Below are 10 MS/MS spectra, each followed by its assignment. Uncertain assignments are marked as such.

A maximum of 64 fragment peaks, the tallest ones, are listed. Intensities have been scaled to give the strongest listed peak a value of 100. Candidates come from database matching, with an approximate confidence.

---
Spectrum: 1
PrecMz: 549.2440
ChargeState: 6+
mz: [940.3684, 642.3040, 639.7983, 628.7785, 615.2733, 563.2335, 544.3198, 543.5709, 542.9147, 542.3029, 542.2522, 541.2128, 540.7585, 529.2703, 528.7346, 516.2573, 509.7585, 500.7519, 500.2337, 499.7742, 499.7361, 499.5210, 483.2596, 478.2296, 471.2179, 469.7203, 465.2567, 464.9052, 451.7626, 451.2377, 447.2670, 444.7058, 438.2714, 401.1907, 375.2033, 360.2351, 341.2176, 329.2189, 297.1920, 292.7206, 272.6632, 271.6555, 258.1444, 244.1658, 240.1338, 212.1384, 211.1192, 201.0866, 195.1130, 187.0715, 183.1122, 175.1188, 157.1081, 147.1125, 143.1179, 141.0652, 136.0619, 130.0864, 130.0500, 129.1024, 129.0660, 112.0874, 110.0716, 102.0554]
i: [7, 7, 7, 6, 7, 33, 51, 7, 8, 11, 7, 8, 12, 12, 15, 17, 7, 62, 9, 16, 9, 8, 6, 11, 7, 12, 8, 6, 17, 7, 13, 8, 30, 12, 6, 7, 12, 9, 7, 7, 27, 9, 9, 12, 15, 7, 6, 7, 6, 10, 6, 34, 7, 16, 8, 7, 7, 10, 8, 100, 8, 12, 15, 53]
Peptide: unassigned

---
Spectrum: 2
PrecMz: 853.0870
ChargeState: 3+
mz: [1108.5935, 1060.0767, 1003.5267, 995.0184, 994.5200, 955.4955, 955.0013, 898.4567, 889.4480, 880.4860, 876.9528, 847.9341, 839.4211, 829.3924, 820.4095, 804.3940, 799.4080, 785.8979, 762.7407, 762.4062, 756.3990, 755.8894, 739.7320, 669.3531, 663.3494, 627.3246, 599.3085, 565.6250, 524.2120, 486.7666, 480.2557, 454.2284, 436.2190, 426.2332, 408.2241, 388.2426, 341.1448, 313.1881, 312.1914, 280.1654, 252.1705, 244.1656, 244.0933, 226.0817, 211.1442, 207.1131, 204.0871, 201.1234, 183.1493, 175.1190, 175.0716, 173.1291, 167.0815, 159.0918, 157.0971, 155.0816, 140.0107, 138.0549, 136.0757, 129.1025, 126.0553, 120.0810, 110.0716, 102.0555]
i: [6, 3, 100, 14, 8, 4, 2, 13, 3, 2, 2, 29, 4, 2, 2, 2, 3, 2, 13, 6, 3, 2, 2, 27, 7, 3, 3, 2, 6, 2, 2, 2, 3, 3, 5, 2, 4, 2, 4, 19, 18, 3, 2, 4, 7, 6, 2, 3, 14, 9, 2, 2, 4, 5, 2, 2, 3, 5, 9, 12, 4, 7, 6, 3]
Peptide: SSS[+79.9663]PIPLTPSKEGSAVFAGFEGRR (0.90); else S[+79.9663]SSPIPLTPSKEGSAVFAGFEGRR (0.05)
Mods: phosphorylation on S3
Formula: C109H174N31O38P
Calculated mass: 2556.2374 Da
Residues the ladder does not order: K11-E12, G13-E21, G22-R23
Ions assigned (first sequence): y1 at 175.1190 | y3 at 388.2426 | y12 2+ at 627.3246 | y14 2+ at 755.8894 | y15 2+ at 799.4080 | y16 2+ at 847.9341 | y17 2+ at 898.4567 | y18 2+ at 955.0013 | y19 2+ at 1003.5267 | y20 2+ at 1060.0767 | y21 2+ at 1108.5935 | b2 at 175.0716 | y16-NH3 2+ at 839.4211 | y17-H2O 2+ at 889.4480 | y19-H2O 2+ at 994.5200 | y19-NH3 2+ at 995.0184 | b3-H3PO4 at 244.0933 | b4-H3PO4 at 341.1448 | b5-H3PO4 at 454.2284 | int PI-CO at 183.1493 | int PI at 211.1442 | int PLT at 312.1914 | int PSK at 313.1881 | imm. E at 102.0555 | imm. F at 120.0810 | y14 2+ isotope at 756.3990 | y18 2+ isotope at 955.4955

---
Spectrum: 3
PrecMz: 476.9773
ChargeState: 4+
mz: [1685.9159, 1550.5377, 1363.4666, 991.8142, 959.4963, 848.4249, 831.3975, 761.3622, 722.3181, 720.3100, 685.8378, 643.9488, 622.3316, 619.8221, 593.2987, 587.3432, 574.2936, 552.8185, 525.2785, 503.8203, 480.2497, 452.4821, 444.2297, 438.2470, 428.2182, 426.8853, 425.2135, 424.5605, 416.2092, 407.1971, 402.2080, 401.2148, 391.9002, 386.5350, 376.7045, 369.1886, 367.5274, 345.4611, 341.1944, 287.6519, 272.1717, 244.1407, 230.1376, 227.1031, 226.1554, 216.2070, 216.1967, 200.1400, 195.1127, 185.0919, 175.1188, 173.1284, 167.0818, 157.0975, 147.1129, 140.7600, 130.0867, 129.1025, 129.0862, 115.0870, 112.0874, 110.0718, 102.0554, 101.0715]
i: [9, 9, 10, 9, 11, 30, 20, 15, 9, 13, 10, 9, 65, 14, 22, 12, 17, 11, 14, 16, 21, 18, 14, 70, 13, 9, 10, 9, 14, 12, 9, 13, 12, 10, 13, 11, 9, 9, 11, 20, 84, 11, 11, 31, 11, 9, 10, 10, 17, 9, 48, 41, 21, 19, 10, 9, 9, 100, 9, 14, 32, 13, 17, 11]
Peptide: RSKSDGEAKPEPSPS[+79.9663]PR (0.98)
Mods: phosphorylation on S15
Formula: C75H126N25O31P
Calculated mass: 1903.8789 Da
Residues the ladder does not order: R1-S2, K3-S4, G6-A8, P10-E11, S13-S15
Ions assigned: y1 at 175.1188 | y2 at 272.1717 | y6 at 720.3100 | b2 at 244.1407 | b4 2+ at 230.1376 | b5 at 574.2936 | b5 2+ at 287.6519 | b8 at 831.3975 | b9 at 959.4963 | b9 2+ at 480.2497 | b11 2+ at 593.2987 | b12 3+ at 428.2182 | y3-H3PO4 at 341.1944 | y4-H3PO4 at 438.2470 | y5-H3PO4 at 525.2785 | y6-H3PO4 at 622.3316 | y8-H3PO4 at 848.4249 | b8-H2O 2+ at 407.1971 | p-H3PO4 4+ at 452.4821 | int PS-CO at 157.0975 | int PS-H2O at 167.0818 | int PS at 185.0919 | int AK at 200.1400 | int KP at 226.1554 | int PE at 227.1031 | imm. E at 102.0554 | imm. R-NH3 at 112.0874

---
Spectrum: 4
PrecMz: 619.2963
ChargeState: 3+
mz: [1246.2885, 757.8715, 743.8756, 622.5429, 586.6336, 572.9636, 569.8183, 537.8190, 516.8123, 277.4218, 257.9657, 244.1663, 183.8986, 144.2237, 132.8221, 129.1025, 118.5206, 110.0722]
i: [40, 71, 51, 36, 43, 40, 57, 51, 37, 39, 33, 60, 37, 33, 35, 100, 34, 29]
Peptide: no confident match

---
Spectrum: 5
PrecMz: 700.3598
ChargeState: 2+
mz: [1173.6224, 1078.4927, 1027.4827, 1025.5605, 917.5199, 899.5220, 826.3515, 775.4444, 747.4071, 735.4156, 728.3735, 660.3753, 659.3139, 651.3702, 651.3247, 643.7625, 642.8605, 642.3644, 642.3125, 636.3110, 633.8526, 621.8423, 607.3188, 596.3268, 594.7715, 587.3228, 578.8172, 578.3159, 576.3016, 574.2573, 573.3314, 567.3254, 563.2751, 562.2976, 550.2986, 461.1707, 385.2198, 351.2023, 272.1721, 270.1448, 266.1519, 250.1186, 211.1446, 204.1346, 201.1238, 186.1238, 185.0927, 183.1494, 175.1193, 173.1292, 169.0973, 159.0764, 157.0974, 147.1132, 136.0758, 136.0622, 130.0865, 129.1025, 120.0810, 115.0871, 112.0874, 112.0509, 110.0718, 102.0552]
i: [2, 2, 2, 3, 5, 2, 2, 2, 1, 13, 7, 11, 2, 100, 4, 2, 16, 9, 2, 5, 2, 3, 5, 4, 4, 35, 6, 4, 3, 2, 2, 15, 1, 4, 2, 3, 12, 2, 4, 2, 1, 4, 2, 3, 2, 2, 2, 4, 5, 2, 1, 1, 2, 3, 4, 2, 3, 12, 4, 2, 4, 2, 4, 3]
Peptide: no peptide assigned

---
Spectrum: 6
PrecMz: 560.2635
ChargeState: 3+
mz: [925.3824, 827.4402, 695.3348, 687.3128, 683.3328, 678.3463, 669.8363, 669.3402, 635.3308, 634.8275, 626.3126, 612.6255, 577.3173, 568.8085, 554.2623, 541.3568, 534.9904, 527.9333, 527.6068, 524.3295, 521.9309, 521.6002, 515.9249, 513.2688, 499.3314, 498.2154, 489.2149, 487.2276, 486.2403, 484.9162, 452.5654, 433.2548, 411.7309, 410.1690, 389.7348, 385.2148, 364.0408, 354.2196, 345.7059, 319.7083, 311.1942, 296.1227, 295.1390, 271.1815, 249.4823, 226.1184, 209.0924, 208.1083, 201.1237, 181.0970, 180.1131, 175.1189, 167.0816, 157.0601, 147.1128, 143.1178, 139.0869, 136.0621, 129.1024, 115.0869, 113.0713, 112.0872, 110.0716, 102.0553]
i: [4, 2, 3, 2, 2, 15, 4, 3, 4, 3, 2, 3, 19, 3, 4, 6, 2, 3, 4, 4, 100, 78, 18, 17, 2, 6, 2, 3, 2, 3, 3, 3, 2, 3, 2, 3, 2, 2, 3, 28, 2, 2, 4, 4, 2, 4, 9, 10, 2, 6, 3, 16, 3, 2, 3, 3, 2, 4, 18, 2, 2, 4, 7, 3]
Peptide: QPSDKC[+57.0215]SAS[+79.9663]PPLRR (0.98)
Mods: carbamidomethylation on C6 and phosphorylation on S9
Formula: C65H112N23O25PS
Calculated mass: 1677.7658 Da
Residues the ladder does not order: Q1-P2, S3-S9, P11-R13
Ions assigned: y1 at 175.1189 | y4 at 541.3568 | y4 2+ at 271.1815 | y5 2+ at 319.7083 | b2 at 226.1184 | y4-NH3 at 524.3295 | y5-NH3 2+ at 311.1942 | y6-H3PO4 2+ at 354.2196 | y7-H3PO4 2+ at 389.7348 | y8-H3PO4 2+ at 433.2548 | y9-H3PO4 2+ at 513.2688 | y10-H3PO4 2+ at 577.3173 | y11-H3PO4 2+ at 634.8275 | y12-H3PO4 2+ at 678.3463 | b2-H2O at 208.1083 | b2-NH3 at 209.0924 | b3-H2O at 295.1390 | b3-NH3 at 296.1227 | b4-H2O at 410.1690 | p-H3PO4 3+ at 527.6068 | p-H2O 3+ at 554.2623 | imm. R-NH3 at 112.0872 | p-H3PO4 3+ isotope at 527.9333

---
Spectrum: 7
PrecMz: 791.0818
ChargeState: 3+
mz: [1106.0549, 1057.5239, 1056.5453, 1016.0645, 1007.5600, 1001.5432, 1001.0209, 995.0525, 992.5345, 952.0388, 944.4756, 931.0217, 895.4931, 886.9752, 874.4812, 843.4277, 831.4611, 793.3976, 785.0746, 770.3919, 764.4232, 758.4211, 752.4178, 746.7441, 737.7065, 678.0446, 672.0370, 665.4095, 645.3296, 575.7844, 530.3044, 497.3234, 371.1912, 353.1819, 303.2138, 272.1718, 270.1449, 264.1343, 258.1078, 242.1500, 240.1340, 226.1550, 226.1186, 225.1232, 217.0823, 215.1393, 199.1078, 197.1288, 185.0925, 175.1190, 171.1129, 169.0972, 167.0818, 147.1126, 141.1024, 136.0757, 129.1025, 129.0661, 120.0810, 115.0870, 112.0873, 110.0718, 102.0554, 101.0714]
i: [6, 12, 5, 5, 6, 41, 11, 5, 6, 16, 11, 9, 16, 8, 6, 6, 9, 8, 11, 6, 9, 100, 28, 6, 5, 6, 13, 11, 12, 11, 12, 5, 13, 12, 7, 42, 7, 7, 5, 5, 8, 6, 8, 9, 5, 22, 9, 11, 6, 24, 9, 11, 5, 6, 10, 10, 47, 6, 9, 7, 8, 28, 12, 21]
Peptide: unidentified

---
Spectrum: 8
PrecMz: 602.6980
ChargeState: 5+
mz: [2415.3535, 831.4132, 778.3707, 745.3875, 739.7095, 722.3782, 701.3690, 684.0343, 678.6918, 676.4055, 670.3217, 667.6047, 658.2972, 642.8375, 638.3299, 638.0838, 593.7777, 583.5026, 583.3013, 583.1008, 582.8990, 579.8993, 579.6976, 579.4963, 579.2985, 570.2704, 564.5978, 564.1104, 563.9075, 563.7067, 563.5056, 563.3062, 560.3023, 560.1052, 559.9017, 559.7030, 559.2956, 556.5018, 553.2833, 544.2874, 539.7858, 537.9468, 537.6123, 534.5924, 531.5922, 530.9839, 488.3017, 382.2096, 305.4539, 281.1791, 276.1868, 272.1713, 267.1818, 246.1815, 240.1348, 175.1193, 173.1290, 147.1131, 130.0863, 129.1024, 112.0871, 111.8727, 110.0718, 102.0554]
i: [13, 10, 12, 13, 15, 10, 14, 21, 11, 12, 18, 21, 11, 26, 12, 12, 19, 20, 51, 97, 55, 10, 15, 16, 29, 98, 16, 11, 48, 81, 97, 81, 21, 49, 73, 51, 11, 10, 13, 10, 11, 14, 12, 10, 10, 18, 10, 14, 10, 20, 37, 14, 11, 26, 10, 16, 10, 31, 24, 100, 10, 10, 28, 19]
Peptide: no reliable match

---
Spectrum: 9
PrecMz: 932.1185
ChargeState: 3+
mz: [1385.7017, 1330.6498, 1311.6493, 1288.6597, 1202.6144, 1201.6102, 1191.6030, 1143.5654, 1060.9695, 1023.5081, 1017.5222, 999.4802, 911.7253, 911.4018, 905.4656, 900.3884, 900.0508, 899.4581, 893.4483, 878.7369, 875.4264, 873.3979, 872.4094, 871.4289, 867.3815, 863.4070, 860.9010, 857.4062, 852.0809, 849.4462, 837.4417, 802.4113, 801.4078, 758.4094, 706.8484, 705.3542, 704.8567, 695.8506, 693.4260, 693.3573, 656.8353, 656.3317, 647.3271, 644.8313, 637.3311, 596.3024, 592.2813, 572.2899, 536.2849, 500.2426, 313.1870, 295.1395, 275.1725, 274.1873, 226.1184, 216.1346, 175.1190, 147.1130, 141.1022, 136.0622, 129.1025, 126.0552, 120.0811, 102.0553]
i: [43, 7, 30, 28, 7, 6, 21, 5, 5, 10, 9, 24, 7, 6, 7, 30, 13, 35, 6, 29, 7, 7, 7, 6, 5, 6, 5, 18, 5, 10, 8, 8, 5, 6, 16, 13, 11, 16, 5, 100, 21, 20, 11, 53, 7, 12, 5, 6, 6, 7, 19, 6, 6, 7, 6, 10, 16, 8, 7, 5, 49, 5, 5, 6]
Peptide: no peptide assigned

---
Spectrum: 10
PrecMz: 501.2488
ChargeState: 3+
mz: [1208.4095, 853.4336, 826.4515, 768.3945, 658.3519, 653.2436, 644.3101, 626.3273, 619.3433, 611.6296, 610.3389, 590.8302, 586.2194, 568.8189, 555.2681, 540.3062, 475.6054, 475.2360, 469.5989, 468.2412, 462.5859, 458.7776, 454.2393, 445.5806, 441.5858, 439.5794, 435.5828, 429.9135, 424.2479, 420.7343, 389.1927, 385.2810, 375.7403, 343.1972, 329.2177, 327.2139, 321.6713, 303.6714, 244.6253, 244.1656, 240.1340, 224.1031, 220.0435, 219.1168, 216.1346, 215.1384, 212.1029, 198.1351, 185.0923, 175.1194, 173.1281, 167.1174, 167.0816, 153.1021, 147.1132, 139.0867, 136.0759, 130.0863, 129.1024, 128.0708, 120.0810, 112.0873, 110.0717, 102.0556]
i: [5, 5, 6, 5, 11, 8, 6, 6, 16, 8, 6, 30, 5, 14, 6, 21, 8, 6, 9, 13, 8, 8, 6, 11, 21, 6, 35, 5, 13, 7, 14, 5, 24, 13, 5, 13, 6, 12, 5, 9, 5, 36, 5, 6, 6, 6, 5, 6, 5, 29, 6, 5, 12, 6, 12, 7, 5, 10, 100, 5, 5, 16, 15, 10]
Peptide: none found

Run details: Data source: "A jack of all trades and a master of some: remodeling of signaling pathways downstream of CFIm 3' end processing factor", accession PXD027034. Origin (species): Homo sapiens. The peptides were measured on Q Exactive HF.